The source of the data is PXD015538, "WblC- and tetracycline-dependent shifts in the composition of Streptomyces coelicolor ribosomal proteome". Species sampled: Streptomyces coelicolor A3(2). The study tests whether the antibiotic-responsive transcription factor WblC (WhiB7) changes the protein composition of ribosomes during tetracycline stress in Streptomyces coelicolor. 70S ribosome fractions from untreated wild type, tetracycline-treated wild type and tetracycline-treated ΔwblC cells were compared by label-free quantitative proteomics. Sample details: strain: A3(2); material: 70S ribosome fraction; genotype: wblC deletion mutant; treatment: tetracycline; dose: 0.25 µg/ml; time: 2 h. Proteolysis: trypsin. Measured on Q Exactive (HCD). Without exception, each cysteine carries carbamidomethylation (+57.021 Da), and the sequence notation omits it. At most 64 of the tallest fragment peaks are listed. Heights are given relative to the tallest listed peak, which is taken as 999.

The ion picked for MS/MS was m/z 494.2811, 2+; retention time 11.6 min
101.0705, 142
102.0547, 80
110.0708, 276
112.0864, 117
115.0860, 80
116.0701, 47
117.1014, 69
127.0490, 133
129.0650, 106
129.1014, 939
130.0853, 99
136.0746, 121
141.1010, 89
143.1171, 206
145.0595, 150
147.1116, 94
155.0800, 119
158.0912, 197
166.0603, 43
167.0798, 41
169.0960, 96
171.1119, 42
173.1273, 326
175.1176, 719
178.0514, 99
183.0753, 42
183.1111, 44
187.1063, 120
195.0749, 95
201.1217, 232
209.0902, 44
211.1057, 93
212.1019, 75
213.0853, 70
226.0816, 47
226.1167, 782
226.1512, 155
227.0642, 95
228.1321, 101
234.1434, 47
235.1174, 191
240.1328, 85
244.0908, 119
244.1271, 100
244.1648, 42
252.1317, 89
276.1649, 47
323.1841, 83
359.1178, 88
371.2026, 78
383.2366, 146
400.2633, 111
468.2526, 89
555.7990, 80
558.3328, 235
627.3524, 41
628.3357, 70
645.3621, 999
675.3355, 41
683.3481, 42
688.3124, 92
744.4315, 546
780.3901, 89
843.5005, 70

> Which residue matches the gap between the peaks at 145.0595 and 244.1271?
The observed gap, 99.0676, agrees with the residue mass of valine (V), 99.0684.

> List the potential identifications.
1. (carb)-TVVSGTPKR [0.90]

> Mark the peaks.
112.0864 imm R-NH3; 145.0595 b(1); 158.0912 y(1)-NH3; 169.0960 int(VS-H2O); 175.1176 y(1); 187.1063 int(VS); 226.1167 b(2)-H2O; 226.1512 int(PK); 244.1271 b(2); 323.1841 y(6)++; 383.2366 y(3)-NH3; 400.2633 y(3); 558.3328 y(5); 627.3524 y(6)-H2O; 628.3357 y(6)-NH3; 645.3621 y(6); 744.4315 y(7); 843.5005 y(8)